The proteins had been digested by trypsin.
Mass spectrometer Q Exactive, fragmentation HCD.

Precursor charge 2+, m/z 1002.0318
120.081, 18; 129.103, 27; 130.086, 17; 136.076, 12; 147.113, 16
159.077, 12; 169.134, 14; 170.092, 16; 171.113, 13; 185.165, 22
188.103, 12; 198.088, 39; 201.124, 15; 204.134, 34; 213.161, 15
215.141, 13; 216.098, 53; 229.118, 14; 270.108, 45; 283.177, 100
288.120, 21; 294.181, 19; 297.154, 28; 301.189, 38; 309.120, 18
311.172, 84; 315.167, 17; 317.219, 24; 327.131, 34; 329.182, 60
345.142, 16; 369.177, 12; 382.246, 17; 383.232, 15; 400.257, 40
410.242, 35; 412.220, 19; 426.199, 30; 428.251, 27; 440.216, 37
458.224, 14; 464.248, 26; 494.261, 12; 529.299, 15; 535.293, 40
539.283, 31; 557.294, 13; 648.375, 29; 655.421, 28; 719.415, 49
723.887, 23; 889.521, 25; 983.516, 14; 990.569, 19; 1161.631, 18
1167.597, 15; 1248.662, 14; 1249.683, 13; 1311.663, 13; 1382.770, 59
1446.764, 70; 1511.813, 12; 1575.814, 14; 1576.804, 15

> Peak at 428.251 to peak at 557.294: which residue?
With a residue mass of 129.043, glutamate (E) matches the gap of 129.043.

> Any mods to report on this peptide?
Yes - oxidation on M18.

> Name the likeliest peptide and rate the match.
GGTIVEPTSGNTGIALAM[Oxidation]IGK
How sure: 0.99
Runners-up: none found

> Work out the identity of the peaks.
129.103 = y1-H2O | 130.086 = y1-NH3 | 147.113 = y1 | 159.077 = internal-GT | 171.113 = internal-GI | 185.165 = internal-IV-CO | 188.103 = a3 | 198.088 = b3-H2O | 201.124 = internal-VE-CO | 204.134 = y2 | 213.161 = internal-IV | 215.141 = internal-TI | 216.098 = b3 | 229.118 = internal-VE | 301.189 = a4 | 311.172 = b4-H2O | 317.219 = y3 | 329.182 = b4 | 400.257 = a5 | 410.242 = b5-H2O | 428.251 = b5 | 529.299 = a6 | 535.293 = y5 | 539.283 = b6-H2O | 557.294 = b6 | 648.375 = y6 | 719.415 = y7 | 723.887 = y15++ | 889.521 = y9 | 990.569 = y10 | 1161.631 = y12 | 1248.662 = y13 | 1382.770 = y15-CH4SO | 1446.764 = y15 | 1511.813 = y16-CH4SO | 1575.814 = y16 | 1576.804 = y16 13C

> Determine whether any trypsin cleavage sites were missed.
Count: 0.

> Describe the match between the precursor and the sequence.
The deviation from the calculated m/z of 1002.0275 is +4.3 ppm.

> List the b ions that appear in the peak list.
b3, b4, b5 and b6.